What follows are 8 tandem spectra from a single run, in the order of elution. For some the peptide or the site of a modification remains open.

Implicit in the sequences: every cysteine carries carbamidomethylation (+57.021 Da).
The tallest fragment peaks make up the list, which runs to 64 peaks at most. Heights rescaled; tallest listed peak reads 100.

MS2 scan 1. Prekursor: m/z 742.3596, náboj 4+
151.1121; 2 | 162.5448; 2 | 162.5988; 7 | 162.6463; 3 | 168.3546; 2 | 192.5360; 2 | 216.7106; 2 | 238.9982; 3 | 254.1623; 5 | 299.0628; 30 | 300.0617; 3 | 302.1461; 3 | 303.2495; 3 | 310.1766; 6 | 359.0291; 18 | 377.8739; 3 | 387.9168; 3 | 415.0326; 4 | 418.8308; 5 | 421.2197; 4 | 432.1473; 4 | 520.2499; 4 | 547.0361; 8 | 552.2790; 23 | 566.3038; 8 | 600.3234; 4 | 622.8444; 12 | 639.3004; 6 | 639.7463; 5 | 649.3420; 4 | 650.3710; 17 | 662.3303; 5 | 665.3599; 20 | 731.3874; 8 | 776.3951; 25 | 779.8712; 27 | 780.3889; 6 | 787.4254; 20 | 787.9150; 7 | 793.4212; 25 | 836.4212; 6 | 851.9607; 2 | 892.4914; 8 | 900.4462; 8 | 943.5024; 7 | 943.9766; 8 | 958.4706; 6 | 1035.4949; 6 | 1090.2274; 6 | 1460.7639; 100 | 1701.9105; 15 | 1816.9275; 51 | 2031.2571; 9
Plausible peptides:
- RPTVES[+79.9663]HRVSITDLQDCVQLNQYK	30%
- RPT[+79.9663]VESHRVSITDLQDCVQLNQYK	30%
- RPTVESHRVS[+79.9663]ITDLQDCVQLNQYK	30%
The doubt is over which residue is modified.
Neutral mass: 2965.409 Da
What each peak is for the first candidate:
151.1121; 2 <unassigned> | 162.5448; 2 <unassigned> | 162.5988; 7 <unassigned> | 162.6463; 3 <unassigned> | 168.3546; 2 <unassigned> | 192.5360; 2 <unassigned> | 216.7106; 2 <unassigned> | 238.9982; 3 <unassigned> | 254.1623; 5 <b2> | 299.0628; 30 <unassigned> | 300.0617; 3 <unassigned> | 302.1461; 3 <unassigned> | 303.2495; 3 <unassigned> | 310.1766; 6 <y2> | 359.0291; 18 <unassigned> | 377.8739; 3 <unassigned> | 387.9168; 3 <unassigned> | 415.0326; 4 <unassigned> | 418.8308; 5 <unassigned> | 421.2197; 4 <unassigned> | 432.1473; 4 <unassigned> | 520.2499; 4 <b13+++> | 547.0361; 8 <unassigned> | 552.2790; 23 <y4> | 566.3038; 8 <unassigned> | 600.3234; 4 <unassigned> | 622.8444; 12 <b11-H3PO4++> | 639.3004; 6 <y10-H2O++> | 639.7463; 5 <unassigned> | 649.3420; 4 <unassigned> | 650.3710; 17 <unassigned> | 662.3303; 5 <unassigned> | 665.3599; 20 <y5> | 731.3874; 8 <unassigned> | 776.3951; 25 <y6-NH3> | 779.8712; 27 <b13++> | 780.3889; 6 <unassigned> | 787.4254; 20 <b14-H3PO4++> | 787.9150; 7 <unassigned> | 793.4212; 25 <y6> | 836.4212; 6 <b14++> | 851.9607; 2 <unassigned> | 892.4914; 8 <y7> | 900.4462; 8 <b15++> | 943.5024; 7 <unassigned> | 943.9766; 8 <unassigned> | 958.4706; 6 <unassigned> | 1035.4949; 6 <y8-NH3> | 1090.2274; 6 <unassigned> | 1460.7639; 100 <b13-H3PO4> | 1701.9105; 15 <b15-H3PO4> | 1816.9275; 51 <b16-H3PO4> | 2031.2571; 9 <unassigned>

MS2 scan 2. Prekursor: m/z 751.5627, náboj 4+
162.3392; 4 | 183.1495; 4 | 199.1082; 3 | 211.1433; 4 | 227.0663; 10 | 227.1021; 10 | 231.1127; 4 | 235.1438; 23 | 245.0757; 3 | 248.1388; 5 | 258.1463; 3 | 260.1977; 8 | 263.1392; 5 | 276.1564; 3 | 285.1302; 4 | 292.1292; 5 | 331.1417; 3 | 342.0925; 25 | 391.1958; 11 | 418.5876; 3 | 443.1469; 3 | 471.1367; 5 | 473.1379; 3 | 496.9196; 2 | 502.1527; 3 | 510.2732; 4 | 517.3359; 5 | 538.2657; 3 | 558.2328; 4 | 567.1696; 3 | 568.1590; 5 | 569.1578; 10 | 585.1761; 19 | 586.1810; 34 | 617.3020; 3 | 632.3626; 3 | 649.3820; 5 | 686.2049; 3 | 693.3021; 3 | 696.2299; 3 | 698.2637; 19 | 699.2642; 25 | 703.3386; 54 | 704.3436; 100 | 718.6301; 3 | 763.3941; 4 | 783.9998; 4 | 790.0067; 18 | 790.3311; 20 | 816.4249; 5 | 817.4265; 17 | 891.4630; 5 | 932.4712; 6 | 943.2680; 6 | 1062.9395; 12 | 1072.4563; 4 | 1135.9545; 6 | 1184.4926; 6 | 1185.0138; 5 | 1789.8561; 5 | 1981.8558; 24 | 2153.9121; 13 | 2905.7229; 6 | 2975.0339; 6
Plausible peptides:
- VYQFPECDS[+79.9663]DEEEEFKQMDKELK	99%
Mods: phosphorylation on S9; Explained intensity: 32%; Neutral mass: 3002.222 Da
What each peak is:
162.3392; 4 <unassigned> | 183.1495; 4 <unassigned> | 199.1082; 3 <unassigned> | 211.1433; 4 <unassigned> | 227.0663; 10 <unassigned> | 227.1021; 10 <unassigned> | 231.1127; 4 <unassigned> | 235.1438; 23 <a2> | 245.0757; 3 <unassigned> | 248.1388; 5 <unassigned> | 258.1463; 3 <unassigned> | 260.1977; 8 <y2> | 263.1392; 5 <b2> | 276.1564; 3 <unassigned> | 285.1302; 4 <unassigned> | 292.1292; 5 <unassigned> | 331.1417; 3 <unassigned> | 342.0925; 25 <unassigned> | 391.1958; 11 <b3> | 418.5876; 3 <unassigned> | 443.1469; 3 <unassigned> | 471.1367; 5 <unassigned> | 473.1379; 3 <unassigned> | 496.9196; 2 <unassigned> | 502.1527; 3 <unassigned> | 510.2732; 4 <a4> | 517.3359; 5 <y4> | 538.2657; 3 <b4> | 558.2328; 4 <unassigned> | 567.1696; 3 <unassigned> | 568.1590; 5 <unassigned> | 569.1578; 10 <unassigned> | 585.1761; 19 <unassigned> | 586.1810; 34 <unassigned> | 617.3020; 3 <b5-H2O> | 632.3626; 3 <y5> | 649.3820; 5 <unassigned> | 686.2049; 3 <unassigned> | 693.3021; 3 <unassigned> | 696.2299; 3 <unassigned> | 698.2637; 19 <unassigned> | 699.2642; 25 <unassigned> | 703.3386; 54 <unassigned> | 704.3436; 100 <y11-NH3++> | 718.6301; 3 <unassigned> | 763.3941; 4 <y6> | 783.9998; 4 <unassigned> | 790.0067; 18 <unassigned> | 790.3311; 20 <unassigned> | 816.4249; 5 <unassigned> | 817.4265; 17 <unassigned> | 891.4630; 5 <y7> | 932.4712; 6 <unassigned> | 943.2680; 6 <unassigned> | 1062.9395; 12 <unassigned> | 1072.4563; 4 <unassigned> | 1135.9545; 6 <unassigned> | 1184.4926; 6 <y19-H3PO4++> | 1185.0138; 5 <unassigned> | 1789.8561; 5 <unassigned> | 1981.8558; 24 <y16-H3PO4> | 2153.9121; 13 <unassigned> | 2905.7229; 6 <unassigned> | 2975.0339; 6 <unassigned>

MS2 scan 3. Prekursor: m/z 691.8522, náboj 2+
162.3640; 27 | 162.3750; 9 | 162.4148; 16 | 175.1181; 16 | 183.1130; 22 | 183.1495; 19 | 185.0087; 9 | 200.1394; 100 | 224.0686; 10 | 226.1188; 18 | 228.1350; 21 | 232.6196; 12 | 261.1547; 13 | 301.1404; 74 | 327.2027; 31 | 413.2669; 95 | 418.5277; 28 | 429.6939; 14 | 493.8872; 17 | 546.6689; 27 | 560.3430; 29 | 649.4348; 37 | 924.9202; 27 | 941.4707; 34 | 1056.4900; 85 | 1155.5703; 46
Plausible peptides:
- NLVDSYMSIVNK	85%
- something else	15%
Mods: none; Explained intensity: 43%; Neutral mass: 1381.690 Da
What each peak is:
162.3640; 27 <unassigned> | 162.3750; 9 <unassigned> | 162.4148; 16 <unassigned> | 175.1181; 16 <unassigned> | 183.1130; 22 <unassigned> | 183.1495; 19 <unassigned> | 185.0087; 9 <unassigned> | 200.1394; 100 <a2> | 224.0686; 10 <unassigned> | 226.1188; 18 <unassigned> | 228.1350; 21 <b2> | 232.6196; 12 <unassigned> | 261.1547; 13 <y2> | 301.1404; 74 <unassigned> | 327.2027; 31 <b3> | 413.2669; 95 <unassigned> | 418.5277; 28 <unassigned> | 429.6939; 14 <unassigned> | 493.8872; 17 <unassigned> | 546.6689; 27 <unassigned> | 560.3430; 29 <y5> | 649.4348; 37 <unassigned> | 924.9202; 27 <unassigned> | 941.4707; 34 <y8> | 1056.4900; 85 <y9> | 1155.5703; 46 <y10>

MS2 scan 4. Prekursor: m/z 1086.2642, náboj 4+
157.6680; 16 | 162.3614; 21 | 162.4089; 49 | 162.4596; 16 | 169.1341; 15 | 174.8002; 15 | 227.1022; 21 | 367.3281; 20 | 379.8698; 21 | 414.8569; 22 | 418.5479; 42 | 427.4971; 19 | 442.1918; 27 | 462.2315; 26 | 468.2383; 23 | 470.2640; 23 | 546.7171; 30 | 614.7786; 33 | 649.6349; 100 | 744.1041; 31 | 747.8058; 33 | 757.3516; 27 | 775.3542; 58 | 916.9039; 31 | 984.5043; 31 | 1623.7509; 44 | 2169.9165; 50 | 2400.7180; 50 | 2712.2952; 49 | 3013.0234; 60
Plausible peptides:
- AAEVVKQEEPVITQETLPAVTQMEPEPAPTADS[+79.9663]PTDESAR	55%
- something else	45%
Neutral mass: 4341.028 Da
What each peak is:
157.6680; 16 <unassigned> | 162.3614; 21 <unassigned> | 162.4089; 49 <unassigned> | 162.4596; 16 <unassigned> | 169.1341; 15 <unassigned> | 174.8002; 15 <unassigned> | 227.1022; 21 <unassigned> | 367.3281; 20 <unassigned> | 379.8698; 21 <unassigned> | 414.8569; 22 <unassigned> | 418.5479; 42 <unassigned> | 427.4971; 19 <unassigned> | 442.1918; 27 <unassigned> | 462.2315; 26 <y4> | 468.2383; 23 <unassigned> | 470.2640; 23 <b5> | 546.7171; 30 <unassigned> | 614.7786; 33 <y12-H3PO4++> | 649.6349; 100 <unassigned> | 744.1041; 31 <unassigned> | 747.8058; 33 <y14++> | 757.3516; 27 <y7-H2O> | 775.3542; 58 <y7> | 916.9039; 31 <unassigned> | 984.5043; 31 <b9> | 1623.7509; 44 <unassigned> | 2169.9165; 50 <unassigned> | 2400.7180; 50 <unassigned> | 2712.2952; 49 <unassigned> | 3013.0234; 60 <unassigned>

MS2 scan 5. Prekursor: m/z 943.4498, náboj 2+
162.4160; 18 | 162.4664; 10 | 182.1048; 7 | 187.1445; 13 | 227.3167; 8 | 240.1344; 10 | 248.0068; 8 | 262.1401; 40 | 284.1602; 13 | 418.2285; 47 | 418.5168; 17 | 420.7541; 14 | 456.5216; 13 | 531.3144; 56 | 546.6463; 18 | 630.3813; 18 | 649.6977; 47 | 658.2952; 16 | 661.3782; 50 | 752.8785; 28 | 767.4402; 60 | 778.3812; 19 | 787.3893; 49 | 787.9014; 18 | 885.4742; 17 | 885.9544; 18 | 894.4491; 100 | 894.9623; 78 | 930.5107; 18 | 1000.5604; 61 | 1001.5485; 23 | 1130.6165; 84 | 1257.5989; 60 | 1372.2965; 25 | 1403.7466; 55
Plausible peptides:
- TLS[+79.9663]TSGESLYHVLGVDK	75%
- T[+79.9663]LSTSGESLYHVLGVDK	10%
- TLSTS[+79.9663]GESLYHVLGVDK	5%
- TLST[+79.9663]SGESLYHVLGVDK	5%
The doubt is over which residue is modified.
From protein: DnaJ homolog subfamily C member 5 (LOC113076448, A0A6P6N773); Neutral mass: 1884.885 Da
What each peak is for the first candidate:
162.4160; 18 <unassigned> | 162.4664; 10 <unassigned> | 182.1048; 7 <unassigned> | 187.1445; 13 <a2> | 227.3167; 8 <unassigned> | 240.1344; 10 <unassigned> | 248.0068; 8 <unassigned> | 262.1401; 40 <y2> | 284.1602; 13 <b3-H3PO4> | 418.2285; 47 <y4> | 418.5168; 17 <unassigned> | 420.7541; 14 <unassigned> | 456.5216; 13 <unassigned> | 531.3144; 56 <y5> | 546.6463; 18 <unassigned> | 630.3813; 18 <y6> | 649.6977; 47 <unassigned> | 658.2952; 16 <b7-H3PO4> | 661.3782; 50 <unassigned> | 752.8785; 28 <y14++> | 767.4402; 60 <y7> | 778.3812; 19 <unassigned> | 787.3893; 49 <y15-H3PO4++> | 787.9014; 18 <unassigned> | 885.4742; 17 <unassigned> | 885.9544; 18 <unassigned> | 894.4491; 100 <p-H3PO4++> | 894.9623; 78 <unassigned> | 930.5107; 18 <y8> | 1000.5604; 61 <unassigned> | 1001.5485; 23 <unassigned> | 1130.6165; 84 <y10> | 1257.5989; 60 <b12-H3PO4> | 1372.2965; 25 <unassigned> | 1403.7466; 55 <unassigned>

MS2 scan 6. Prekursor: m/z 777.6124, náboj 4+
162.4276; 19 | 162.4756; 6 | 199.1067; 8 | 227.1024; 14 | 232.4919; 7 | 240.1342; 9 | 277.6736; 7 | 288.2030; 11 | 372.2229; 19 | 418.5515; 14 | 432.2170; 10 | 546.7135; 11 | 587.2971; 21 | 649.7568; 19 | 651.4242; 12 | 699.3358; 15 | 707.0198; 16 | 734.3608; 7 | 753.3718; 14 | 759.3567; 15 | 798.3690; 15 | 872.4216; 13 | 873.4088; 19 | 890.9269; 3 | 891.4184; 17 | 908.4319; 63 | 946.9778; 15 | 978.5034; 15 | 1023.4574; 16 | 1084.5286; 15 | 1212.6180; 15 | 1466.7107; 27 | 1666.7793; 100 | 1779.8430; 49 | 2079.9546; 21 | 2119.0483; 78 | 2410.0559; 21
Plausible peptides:
- S[+79.9663]STGDGKYLPELLAEKDSLDSSFTHAMK	40%
- SS[+79.9663]TGDGKYLPELLAEKDSLDSSFTHAMK	35%
- SST[+79.9663]GDGKYLPELLAEKDSLDSSFTHAMK	10%
The doubt is over which residue is modified.
From protein: KH domain-containing, RNA-binding, signal transduction-associated protein 1 (LOC113092966, A0A6P6P0L5); Neutral mass: 3106.420 Da
What each peak is for the first candidate:
162.4276; 19 <unassigned> | 162.4756; 6 <unassigned> | 199.1067; 8 <int PE-CO> | 227.1024; 14 <int PE> | 232.4919; 7 <unassigned> | 240.1342; 9 <unassigned> | 277.6736; 7 <unassigned> | 288.2030; 11 <unassigned> | 372.2229; 19 <unassigned> | 418.5515; 14 <unassigned> | 432.2170; 10 <unassigned> | 546.7135; 11 <unassigned> | 587.2971; 21 <y5> | 649.7568; 19 <unassigned> | 651.4242; 12 <unassigned> | 699.3358; 15 <unassigned> | 707.0198; 16 <y19+++> | 734.3608; 7 <y6> | 753.3718; 14 <unassigned> | 759.3567; 15 <unassigned> | 798.3690; 15 <y14++> | 872.4216; 13 <unassigned> | 873.4088; 19 <unassigned> | 890.9269; 3 <unassigned> | 891.4184; 17 <b9-H3PO4> | 908.4319; 63 <y8> | 946.9778; 15 <y17++> | 978.5034; 15 <unassigned> | 1023.4574; 16 <y9> | 1084.5286; 15 <unassigned> | 1212.6180; 15 <unassigned> | 1466.7107; 27 <y13> | 1666.7793; 100 <y15> | 1779.8430; 49 <y16> | 2079.9546; 21 <unassigned> | 2119.0483; 78 <y19> | 2410.0559; 21 <unassigned>

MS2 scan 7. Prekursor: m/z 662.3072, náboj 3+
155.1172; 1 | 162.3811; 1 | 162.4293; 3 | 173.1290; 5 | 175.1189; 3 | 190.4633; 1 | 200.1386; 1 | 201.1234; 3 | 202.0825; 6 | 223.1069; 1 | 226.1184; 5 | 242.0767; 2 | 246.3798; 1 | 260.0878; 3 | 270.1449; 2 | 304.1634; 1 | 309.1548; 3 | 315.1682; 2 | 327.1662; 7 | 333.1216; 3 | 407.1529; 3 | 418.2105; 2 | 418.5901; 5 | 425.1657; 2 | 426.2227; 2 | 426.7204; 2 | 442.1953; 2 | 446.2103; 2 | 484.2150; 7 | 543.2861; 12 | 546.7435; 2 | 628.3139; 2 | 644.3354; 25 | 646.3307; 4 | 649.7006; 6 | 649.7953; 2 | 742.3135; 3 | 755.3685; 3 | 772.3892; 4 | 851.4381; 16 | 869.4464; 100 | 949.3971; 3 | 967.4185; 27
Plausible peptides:
- GDSISIMSNLPQTGS[+79.9663]LER	85%
- something else	15%
Mods: phosphorylation on S15; Explained intensity: 77%; From protein: non-specific serine/threonine protein kinase (LOC113077355, A0A6P6N8M0); Neutral mass: 1983.900 Da
What each peak is:
155.1172; 1 <unassigned> | 162.3811; 1 <unassigned> | 162.4293; 3 <unassigned> | 173.1290; 5 <int SI-CO> | 175.1189; 3 <y1> | 190.4633; 1 <unassigned> | 200.1386; 1 <unassigned> | 201.1234; 3 <int SI> | 202.0825; 6 <int SN> | 223.1069; 1 <unassigned> | 226.1184; 5 <int PQ> | 242.0767; 2 <b3-H2O> | 246.3798; 1 <unassigned> | 260.0878; 3 <b3> | 270.1449; 2 <unassigned> | 304.1634; 1 <y2> | 309.1548; 3 <int PQT-H2O> | 315.1682; 2 <int SNL> | 327.1662; 7 <int PQT> | 333.1216; 3 <int MSN> | 407.1529; 3 <unassigned> | 418.2105; 2 <unassigned> | 418.5901; 5 <unassigned> | 425.1657; 2 <unassigned> | 426.2227; 2 <unassigned> | 426.7204; 2 <unassigned> | 442.1953; 2 <b5-H2O> | 446.2103; 2 <int IMSN> | 484.2150; 7 <y8++> | 543.2861; 12 <y5-H3PO4> | 546.7435; 2 <unassigned> | 628.3139; 2 <unassigned> | 644.3354; 25 <y6-H3PO4> | 646.3307; 4 <unassigned> | 649.7006; 6 <unassigned> | 649.7953; 2 <unassigned> | 742.3135; 3 <y6> | 755.3685; 3 <unassigned> | 772.3892; 4 <y7-H3PO4> | 851.4381; 16 <unassigned> | 869.4464; 100 <y8-H3PO4> | 949.3971; 3 <unassigned> | 967.4185; 27 <y8>

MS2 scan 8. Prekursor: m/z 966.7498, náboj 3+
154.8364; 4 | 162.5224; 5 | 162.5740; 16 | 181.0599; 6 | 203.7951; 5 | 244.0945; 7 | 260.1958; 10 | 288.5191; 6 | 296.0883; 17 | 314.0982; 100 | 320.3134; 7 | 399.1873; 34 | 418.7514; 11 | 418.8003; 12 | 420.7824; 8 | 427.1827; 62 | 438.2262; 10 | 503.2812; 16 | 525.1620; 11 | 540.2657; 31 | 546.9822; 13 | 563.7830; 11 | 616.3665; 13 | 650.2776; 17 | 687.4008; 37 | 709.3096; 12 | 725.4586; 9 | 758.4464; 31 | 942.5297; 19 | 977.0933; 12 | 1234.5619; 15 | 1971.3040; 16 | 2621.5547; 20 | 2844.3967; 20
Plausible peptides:
- [+42.0106]-SS[+79.9663]DLLVDLHDDLGGDDS[+79.9663]PSAALDQLK	50%
- [+42.0106]-S[+79.9663]SDLLVDLHDDLGGDDS[+79.9663]PSAALDQLK	40%
The doubt is over which residue is modified.
From protein: Rho GTPase-activating protein 1-like (LOC113051460, A0A6P6KFY1); Neutral mass: 2897.228 Da
What each peak is for the first candidate:
154.8364; 4 <unassigned> | 162.5224; 5 <unassigned> | 162.5740; 16 <unassigned> | 181.0599; 6 <unassigned> | 203.7951; 5 <unassigned> | 244.0945; 7 <int DQ> | 260.1958; 10 <y2> | 288.5191; 6 <unassigned> | 296.0883; 17 <unassigned> | 314.0982; 100 <b3-H3PO4> | 320.3134; 7 <unassigned> | 399.1873; 34 <unassigned> | 418.7514; 11 <unassigned> | 418.8003; 12 <unassigned> | 420.7824; 8 <unassigned> | 427.1827; 62 <b4-H3PO4> | 438.2262; 10 <unassigned> | 503.2812; 16 <y4> | 525.1620; 11 <b4> | 540.2657; 31 <b5-H3PO4> | 546.9822; 13 <unassigned> | 563.7830; 11 <y11-H3PO4++> | 616.3665; 13 <y5> | 650.2776; 17 <unassigned> | 687.4008; 37 <y6> | 709.3096; 12 <unassigned> | 725.4586; 9 <unassigned> | 758.4464; 31 <y7> | 942.5297; 19 <y9> | 977.0933; 12 <unassigned> | 1234.5619; 15 <b11-H3PO4> | 1971.3040; 16 <unassigned> | 2621.5547; 20 <unassigned> | 2844.3967; 20 <unassigned>

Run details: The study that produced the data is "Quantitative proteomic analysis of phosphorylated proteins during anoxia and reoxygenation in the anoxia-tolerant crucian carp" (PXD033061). The sample was taken from Carassius carassius. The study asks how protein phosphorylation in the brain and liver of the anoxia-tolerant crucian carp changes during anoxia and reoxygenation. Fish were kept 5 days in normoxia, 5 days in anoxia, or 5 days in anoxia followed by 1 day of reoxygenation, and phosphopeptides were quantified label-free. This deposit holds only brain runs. Sample details: material: brain; extract: phosphopeptides (TiO2 enrichment). Peptides were produced with trypsin as the protease. The spectra were recorded on Q Exactive.